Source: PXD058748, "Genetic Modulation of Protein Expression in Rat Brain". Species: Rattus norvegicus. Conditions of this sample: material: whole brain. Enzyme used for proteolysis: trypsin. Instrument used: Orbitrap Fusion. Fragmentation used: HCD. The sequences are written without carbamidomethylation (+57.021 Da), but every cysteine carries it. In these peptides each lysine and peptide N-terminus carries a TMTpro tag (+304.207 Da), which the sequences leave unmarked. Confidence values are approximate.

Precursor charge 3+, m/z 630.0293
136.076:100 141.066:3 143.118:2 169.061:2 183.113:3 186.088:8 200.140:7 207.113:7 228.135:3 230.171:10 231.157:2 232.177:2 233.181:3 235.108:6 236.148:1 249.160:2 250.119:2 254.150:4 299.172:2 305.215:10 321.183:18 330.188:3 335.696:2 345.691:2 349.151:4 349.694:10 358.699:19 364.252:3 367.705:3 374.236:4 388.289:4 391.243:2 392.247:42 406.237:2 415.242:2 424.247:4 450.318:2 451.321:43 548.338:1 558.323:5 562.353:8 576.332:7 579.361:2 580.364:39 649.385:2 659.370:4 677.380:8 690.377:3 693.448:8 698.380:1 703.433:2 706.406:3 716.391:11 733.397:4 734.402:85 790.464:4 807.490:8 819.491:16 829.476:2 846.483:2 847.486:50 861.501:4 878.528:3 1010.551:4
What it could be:
1. SPSTGLYANLEK (0.99)
PTMs: only the fixed ones; Monoisotopic mass: 1887.0599 Da; Mass error: +3.3 ppm; Protein's organism: Rattus norvegicus; Precursor neutral mass: 1887.066 Da; Stretches of unproven order: P2-S3
Annotated peaks:
- y(1), 451.32
- y(2), 580.36
- y(3), 693.45
- y(4), 807.49
- y(5), 878.53
- b(1), 392.25
- b(3), 576.33
- b(4), 677.38
- b(5), 734.40
- b(6), 847.49
- b(7), 1010.55
- y(2)-H2O, 562.35
- y(4)-NH3, 790.46
- y(5)-NH3, 861.50
- b(3)-H2O, 558.32
- b(4)-H2O, 659.37
- b(5)-H2O, 716.39
- b(6)-H2O, 829.48
- a(1), 364.25
- a(3), 548.34
- a(4), 649.39
- a(5), 706.41
- a(6), 819.49
- AN internal, 186.09
- NL-CO internal, 200.14
- YA-CO internal, 207.11
- NL internal, 228.14
- YA internal, 235.11
- ANL internal, 299.17
- YAN internal, 349.15
- immonium Y, 136.08
- intact tag, 305.22